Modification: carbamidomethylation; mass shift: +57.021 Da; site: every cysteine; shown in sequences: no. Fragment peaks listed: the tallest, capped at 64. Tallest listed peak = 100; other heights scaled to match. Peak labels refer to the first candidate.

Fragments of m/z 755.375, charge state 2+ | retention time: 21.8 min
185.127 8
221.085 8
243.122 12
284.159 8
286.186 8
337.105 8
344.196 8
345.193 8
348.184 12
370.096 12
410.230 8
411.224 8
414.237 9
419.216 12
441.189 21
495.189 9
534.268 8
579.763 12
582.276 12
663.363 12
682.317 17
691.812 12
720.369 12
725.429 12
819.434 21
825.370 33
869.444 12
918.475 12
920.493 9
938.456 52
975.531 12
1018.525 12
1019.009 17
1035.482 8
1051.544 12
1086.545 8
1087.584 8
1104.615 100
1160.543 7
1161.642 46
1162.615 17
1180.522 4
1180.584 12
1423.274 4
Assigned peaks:
| m/z | ion |
|---|---|
| 348.184 | y3 +NSK |
| 825.370 | y7 |
| 938.456 | y8 +I |
| 1051.544 | y9 +L |
| 1180.584 | y10 +E |
| 582.276 | y10-NH3++ |
Leading candidate: ESIELINEYANSK (prob. 90%)
PTMs: none
Bond coverage: 5 of 12
Observed mass: 1508.735 Da
Order taken from the database: E1-I3, N7-A10, N11-K13

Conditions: The sample: organism: Schwanniomyces etchellsii; strain: CECT 11406; material: yeast cells. The proteins were cleaved with trypsin. Spectrometer: TripleTOF 6600+.